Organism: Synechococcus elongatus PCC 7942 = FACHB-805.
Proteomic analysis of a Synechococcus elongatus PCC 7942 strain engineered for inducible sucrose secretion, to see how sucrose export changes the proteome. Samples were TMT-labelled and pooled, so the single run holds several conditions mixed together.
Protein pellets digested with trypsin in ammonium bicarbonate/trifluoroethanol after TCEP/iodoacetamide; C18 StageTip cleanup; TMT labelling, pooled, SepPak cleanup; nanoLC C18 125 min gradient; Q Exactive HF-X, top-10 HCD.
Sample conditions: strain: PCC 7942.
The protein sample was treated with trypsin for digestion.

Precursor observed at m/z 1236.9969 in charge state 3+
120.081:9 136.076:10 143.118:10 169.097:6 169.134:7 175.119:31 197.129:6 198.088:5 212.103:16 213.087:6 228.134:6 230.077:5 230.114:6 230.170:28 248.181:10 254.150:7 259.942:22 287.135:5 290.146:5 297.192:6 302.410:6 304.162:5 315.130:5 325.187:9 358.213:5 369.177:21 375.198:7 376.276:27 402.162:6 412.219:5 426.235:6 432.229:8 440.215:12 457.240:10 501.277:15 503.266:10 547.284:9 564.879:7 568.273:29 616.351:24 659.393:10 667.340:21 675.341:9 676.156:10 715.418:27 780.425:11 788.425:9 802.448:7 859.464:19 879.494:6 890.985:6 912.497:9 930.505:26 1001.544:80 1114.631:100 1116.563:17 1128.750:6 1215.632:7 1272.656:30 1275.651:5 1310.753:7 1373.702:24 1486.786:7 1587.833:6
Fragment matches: int(PV-CO) 169.134, y1+ 175.119, int(PV) 197.129, int(QT-H2O) 212.103, int(QV) 228.134, int(QT) 230.114, intact tag 230.170, int(PVG) 254.150, y2-NH3+ 287.135, y2+ 304.162, int(DAQ) 315.130, int(PVGD) 369.177, y3+ 375.198, b2+ 432.229, int(PVGDA) 440.215, y9-NH3++ 457.240, y10++ 501.277, b3+ 503.266, y5+ 547.284, int(PVGDAQ) 568.273, b4+ 616.351, y6+ 675.341, b5+ 715.418, y7+ 788.425, b6+ 802.448, y8+ 859.464, b7-H2O+ 912.497, b7+ 930.505, b8+ 1001.544, b9+ 1114.631, y11+ 1116.563, y12+ 1215.632, y13+ 1272.656, b11+ 1310.753, y14+ 1373.702, y15+ 1486.786, y16+ 1587.833
Suggested sequence: [+229.1629]-SDALVSQAIPVGDAQVLVETLTGVDAAALQTAAER
Probability: 99%
Molecular formula: C157[13C]4H271N42[15N]O56; Monoisotopic mass: 3707.9784 Da; Precursor error: -2.6 ppm; Share of listed intensity explained: 73%; Cleavages seen: 23 of 34; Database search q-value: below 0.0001; Neutral mass: 3707.969 Da; Order not fixed by the main ion series: S1-D2, P10-V11, G12-E19, T31-A32